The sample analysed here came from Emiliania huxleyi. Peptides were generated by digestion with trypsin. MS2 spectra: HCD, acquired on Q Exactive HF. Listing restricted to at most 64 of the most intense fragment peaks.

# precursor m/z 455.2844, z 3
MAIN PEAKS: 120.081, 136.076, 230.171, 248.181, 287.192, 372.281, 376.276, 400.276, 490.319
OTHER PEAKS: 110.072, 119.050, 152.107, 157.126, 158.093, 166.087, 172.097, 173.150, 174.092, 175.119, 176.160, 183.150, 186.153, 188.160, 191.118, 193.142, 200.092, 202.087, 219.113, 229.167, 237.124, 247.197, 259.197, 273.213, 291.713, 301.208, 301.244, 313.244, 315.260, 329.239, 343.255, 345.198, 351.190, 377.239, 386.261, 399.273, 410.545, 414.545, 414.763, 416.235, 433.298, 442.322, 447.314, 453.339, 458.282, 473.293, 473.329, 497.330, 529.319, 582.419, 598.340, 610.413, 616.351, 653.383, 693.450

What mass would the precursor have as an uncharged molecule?
Applying (m/z − 1.00728) × 3 yields 1362.831 Da.

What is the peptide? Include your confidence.
[TMT6plex]-GLPLTYNK[TMT6plex] - 0.99

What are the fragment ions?
- y1, 376.276
- y2, 490.319
- y3, 653.383
- b1, 287.192
- b2, 400.276
- b3, 497.330
- b4, 610.413
- y2-NH3, 473.293
- b5-H2O, 693.450
- a1, 259.197
- a2, 372.281
- a4, 582.419
- Imm-Y, 136.076
- tag ion, 230.171

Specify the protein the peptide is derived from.
Argininosuccinate lyase (ASL1, R1D6J9), residues 356 to 363 (not unique: other genes encoding it, 2).

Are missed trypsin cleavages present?
No site was missed.